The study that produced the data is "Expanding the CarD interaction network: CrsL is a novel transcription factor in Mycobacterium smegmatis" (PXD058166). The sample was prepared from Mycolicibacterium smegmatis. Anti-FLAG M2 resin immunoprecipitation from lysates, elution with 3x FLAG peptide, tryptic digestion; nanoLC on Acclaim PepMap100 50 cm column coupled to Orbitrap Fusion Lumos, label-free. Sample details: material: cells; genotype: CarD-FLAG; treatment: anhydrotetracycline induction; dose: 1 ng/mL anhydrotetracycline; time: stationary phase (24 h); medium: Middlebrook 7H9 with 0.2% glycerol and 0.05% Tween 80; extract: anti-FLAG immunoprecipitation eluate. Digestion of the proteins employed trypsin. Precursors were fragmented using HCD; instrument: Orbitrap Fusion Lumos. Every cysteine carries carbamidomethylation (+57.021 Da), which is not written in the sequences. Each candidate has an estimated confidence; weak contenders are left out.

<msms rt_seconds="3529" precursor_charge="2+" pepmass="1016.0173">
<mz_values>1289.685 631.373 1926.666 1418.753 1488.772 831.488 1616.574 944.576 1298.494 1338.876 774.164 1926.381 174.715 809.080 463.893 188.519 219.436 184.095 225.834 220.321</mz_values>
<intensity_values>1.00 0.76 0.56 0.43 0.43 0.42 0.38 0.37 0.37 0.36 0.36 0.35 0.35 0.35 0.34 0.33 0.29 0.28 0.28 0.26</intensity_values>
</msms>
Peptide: GEVEQAQDTELSILTEIR
Assignment confidence: 90%
Runners-up: -
Formula: C85H143N23O34 | Theoretical neutral mass: 2030.0168 Da | Intensity explained: 36% | Bonds covered: 5 of 17 | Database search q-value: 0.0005 | From protein: Large-conductance mechanosensitive channel (mscL, I7G7T0) | Protein positions: 103-120 | Protein's organism: Mycolicibacterium smegmatis | Residues whose order the peaks leave open: G1-Q5, A6-Q7, D8-E10, S12-I13, L14-R18
Peak assignments:
631.373	y5
831.488	y7
944.576	y8
1289.685	y11
1488.772	y13